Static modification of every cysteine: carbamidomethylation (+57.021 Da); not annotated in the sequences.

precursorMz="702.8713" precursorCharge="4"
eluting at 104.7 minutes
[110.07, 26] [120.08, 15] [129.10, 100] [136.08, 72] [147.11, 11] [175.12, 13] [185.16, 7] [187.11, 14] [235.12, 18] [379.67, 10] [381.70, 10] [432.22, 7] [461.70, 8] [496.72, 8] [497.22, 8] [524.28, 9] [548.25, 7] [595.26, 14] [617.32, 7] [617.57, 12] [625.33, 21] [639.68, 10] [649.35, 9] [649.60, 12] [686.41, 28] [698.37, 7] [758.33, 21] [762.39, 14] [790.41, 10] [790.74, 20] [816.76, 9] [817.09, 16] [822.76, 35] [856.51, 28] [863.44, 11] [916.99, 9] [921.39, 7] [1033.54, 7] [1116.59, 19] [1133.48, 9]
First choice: DVKPHSLDGLRSDELLGLTHTYSVR
How sure: high
Modifications: none | Formula: C122H198N36O40 | Theoretical neutral mass: 2807.4566 Da | Mass error: -0.2 ppm | Bonds covered: 12 of 24 | Organism: Mus musculus
Matched peaks:
[110.07, 26](imm(H)) [120.08, 15](unassigned) [129.10, 100](unassigned) [136.08, 72](imm(Y)) [147.11, 11](unassigned) [175.12, 13](y(1)) [185.16, 7](unassigned) [187.11, 14](a(2)) [235.12, 18](PH internal) [379.67, 10](unassigned) [381.70, 10](y(6)++) [432.22, 7](y(7)++) [461.70, 8](unassigned) [496.72, 8](unassigned) [497.22, 8](unassigned) [524.28, 9](y(4)) [548.25, 7](unassigned) [595.26, 14](unassigned) [617.32, 7](y(22)++++) [617.57, 12](y(22)++++ M+1) [625.33, 21](y(5)) [639.68, 10](y(17)+++) [649.35, 9](b(18)+++) [649.60, 12](unassigned) [686.41, 28](unassigned) [698.37, 7](prec-H2O++++) [758.33, 21](unassigned) [762.39, 14](y(6)) [790.41, 10](y(21)+++) [790.74, 20](y(21)+++ M+1) [816.76, 9](b(22)+++) [817.09, 16](b(22)+++ M+1) [822.76, 35](y(22)+++) [856.51, 28](unassigned) [863.44, 11](y(7)) [916.99, 9](b(17)++) [921.39, 7](unassigned) [1033.54, 7](y(9)) [1116.59, 19](y(20)++) [1133.48, 9](unassigned)
Likely also present: HVGGPM[Oxidation]YYAASVGLPTVLEK/3 at m/z 702.36, with y(1) 147.11, b(6) 595.26, y(6) 686.41, b(7) 758.33, y(8) 856.51, b(8) 921.39

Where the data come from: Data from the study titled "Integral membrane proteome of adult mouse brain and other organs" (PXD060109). Taxonomy: Mus musculus. Recorded for this sample: genotype: wild type; material: intestine; extract: integral membrane fraction (carbonate-extracted); time: adult. The proteins had been digested by trypsin.